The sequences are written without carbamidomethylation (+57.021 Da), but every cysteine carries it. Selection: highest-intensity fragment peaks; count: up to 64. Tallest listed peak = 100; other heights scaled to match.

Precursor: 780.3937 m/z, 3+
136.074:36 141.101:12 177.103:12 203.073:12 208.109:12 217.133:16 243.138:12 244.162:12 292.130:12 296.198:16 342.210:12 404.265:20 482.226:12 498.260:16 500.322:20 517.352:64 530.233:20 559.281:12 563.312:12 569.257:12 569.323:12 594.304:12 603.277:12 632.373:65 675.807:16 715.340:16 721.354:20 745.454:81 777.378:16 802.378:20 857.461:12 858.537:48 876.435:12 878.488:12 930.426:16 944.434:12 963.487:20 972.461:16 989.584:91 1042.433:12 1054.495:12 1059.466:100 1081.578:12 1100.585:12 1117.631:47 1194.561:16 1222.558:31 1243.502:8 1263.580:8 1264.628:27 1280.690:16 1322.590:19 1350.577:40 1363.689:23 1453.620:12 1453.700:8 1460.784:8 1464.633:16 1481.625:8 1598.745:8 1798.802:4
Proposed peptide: SDLDRQSQEYQMLLDIKTR 99%
Modified residues: none
Calculated mass: 2338.1587 Da
Precursor error: +0.2 ppm
Explained intensity: 61%
Bonds covered: 11 of 18
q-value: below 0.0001
Interpreted peaks:
136.074 36 immonium Y
141.101 12 none
177.103 12 none
203.073 12 none
208.109 12 none
217.133 16 none
243.138 12 none
244.162 12 none
292.130 12 int(YQ)
296.198 16 none
342.210 12 none
404.265 20 y3
482.226 12 none
498.260 16 none
500.322 20 y4-NH3
517.352 64 y4
530.233 20 b9^2
559.281 12 none
563.312 12 none
569.257 12 b5-H2O
569.323 12 none
594.304 12 none
603.277 12 none
632.373 65 y5
675.807 16 b11^2
715.340 16 b6
721.354 20 none
745.454 81 y6
777.378 16 none
802.378 20 b7
857.461 12 none
858.537 48 y7
876.435 12 none
878.488 12 none
930.426 16 b8
944.434 12 none
963.487 20 none
972.461 16 none
989.584 91 y8
1042.433 12 b9-NH3
1054.495 12 none
1059.466 100 b9
1081.578 12 none
1100.585 12 none
1117.631 47 y9
1194.561 16 none
1222.558 31 none
1243.502 8 none
1263.580 8 none
1264.628 27 none
1280.690 16 y10
1322.590 19 a11
1350.577 40 b11
1363.689 23 none
1453.620 12 none
1453.700 8 none
1460.784 8 none
1464.633 16 b12-NH3
1481.625 8 b12
1598.745 8 none
1798.802 4 none

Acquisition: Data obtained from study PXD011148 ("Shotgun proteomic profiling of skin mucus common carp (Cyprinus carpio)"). Organism(s): Cyprinus carpio. The study examines how common carp skin mucus proteins change after exposure to the ciliate parasite Ichthyophthirius multifiliis. Fish were exposed by cohabitation with naturally infected gourami, and their skin mucus was sampled at 1 and 9 days post-exposure, alongside non-exposed controls (3 fish per group). Recorded for this sample: material: skin mucus; treatment: Ichthyophthirius multifiliis exposure by cohabitation; time: 9 days post-exposure; group: exposed 9 days. The sample was digested using trypsin. Instrument | TripleTOF 5600.